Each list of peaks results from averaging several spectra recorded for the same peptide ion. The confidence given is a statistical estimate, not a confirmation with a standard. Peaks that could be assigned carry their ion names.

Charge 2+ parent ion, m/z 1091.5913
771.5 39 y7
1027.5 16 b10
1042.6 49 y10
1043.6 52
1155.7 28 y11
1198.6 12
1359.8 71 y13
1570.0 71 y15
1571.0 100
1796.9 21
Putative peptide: SIDAPEPIFGLAVTGIVPTER
Match confidence: good
Matched intensity: 60% | Backbone bonds with an ion: 5 of 20 | Organism: Escherichia coli | Order not fixed by the main ion series: S1-E6, P7-I8, F9-G10, A12-T14, G15-R21

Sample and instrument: Species sampled: Escherichia coli. The experiment used HCD for fragmentation. Fragment m/z values are accurate only to about 0.5.